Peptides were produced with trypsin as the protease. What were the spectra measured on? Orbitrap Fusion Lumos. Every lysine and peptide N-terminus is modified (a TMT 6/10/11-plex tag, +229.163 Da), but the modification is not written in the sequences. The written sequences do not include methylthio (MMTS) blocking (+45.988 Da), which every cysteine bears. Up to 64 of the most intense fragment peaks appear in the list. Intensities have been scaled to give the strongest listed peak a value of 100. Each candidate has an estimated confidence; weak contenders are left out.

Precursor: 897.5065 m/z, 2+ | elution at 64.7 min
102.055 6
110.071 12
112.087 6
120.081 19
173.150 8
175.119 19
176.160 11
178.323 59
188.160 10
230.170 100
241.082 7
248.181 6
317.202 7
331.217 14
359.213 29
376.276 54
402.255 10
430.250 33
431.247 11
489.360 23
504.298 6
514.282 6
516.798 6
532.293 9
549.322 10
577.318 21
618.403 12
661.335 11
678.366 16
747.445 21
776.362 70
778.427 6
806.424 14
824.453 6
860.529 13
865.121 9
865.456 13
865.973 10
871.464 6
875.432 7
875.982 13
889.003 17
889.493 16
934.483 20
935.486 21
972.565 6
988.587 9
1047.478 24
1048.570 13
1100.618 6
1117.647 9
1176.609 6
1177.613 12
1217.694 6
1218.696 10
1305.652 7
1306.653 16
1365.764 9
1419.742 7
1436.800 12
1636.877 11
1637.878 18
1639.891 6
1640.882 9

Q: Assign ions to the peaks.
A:
376.28,y1
489.36,y2
618.40,y3
747.45,y4
860.53,y5
988.59,y6
1217.69,y8
359.21,b1
430.25,b2
577.32,b3
678.37,b4
806.42,b5
934.48,b6
1176.61,b8
1305.65,b9
661.34,b4-NH3
331.22,a1
402.26,a2
549.32,a3
778.43,a5
102.06,imm. E
120.08,imm. F
230.17,cleaved tag
935.49,b6 13C

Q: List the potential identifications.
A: Q(+0.98)AFTQQIEELK (confidence 0.99)

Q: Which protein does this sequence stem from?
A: Myosin-2 (Myh2, G3UW82), residues 1313 to 1323; the same sequence is also encoded elsewhere (other genes: 3).

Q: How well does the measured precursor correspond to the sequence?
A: Error in ppm: +0.4 (calculated m/z 897.5061).

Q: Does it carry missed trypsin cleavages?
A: It has none.